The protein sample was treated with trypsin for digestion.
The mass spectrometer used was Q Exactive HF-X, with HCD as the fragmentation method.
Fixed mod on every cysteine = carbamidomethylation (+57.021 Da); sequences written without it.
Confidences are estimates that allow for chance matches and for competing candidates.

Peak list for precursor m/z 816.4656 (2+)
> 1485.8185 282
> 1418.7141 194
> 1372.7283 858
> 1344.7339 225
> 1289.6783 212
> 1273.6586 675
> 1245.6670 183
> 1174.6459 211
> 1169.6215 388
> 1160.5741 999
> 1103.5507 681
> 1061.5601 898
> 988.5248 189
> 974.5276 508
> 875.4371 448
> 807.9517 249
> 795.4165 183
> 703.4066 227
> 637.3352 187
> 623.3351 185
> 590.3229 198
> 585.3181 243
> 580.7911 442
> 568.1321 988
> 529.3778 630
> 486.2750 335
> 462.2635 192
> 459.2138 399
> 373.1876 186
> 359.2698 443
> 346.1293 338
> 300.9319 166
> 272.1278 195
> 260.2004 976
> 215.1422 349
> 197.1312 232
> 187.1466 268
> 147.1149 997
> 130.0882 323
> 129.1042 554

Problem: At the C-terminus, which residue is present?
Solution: K = lysine.

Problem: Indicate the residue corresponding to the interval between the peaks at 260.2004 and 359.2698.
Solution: A residue mass of 99.0684, that of valine (V), matches the observed gap of 99.0694.

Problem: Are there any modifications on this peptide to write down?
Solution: No, none to report.

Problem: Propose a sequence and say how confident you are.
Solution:
1. RSELPYEIDGIVIK (very strong)

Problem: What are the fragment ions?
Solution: {"y1-H2O": 129.1042, "y1-NH3": 130.0882, "y1": 147.1149, "y2": 260.2004, "y3": 359.2698, "b3": 373.1876, "b4": 486.2750, "y5": 529.3778, "b10++": 580.7911, "b11++": 637.3352, "prec-NH3++": 807.9517, "b7": 875.4371, "b8": 988.5248, "b9": 1103.5507, "b10": 1160.5741, "a11": 1245.6670, "b11": 1273.6586, "a12": 1344.7339, "b12": 1372.7283, "b13": 1485.8185}

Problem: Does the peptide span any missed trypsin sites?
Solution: Uncut after R1; total 1.

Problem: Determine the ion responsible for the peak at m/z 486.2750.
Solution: The peak at m/z 486.2750 comes from b4, that is, the first 4 residues (RSEL), charge 1+.

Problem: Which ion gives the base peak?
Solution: The peak at m/z 1160.5741 is assigned to b10, which represents the first 10 residues (RSELPYEIDG), charge 1+.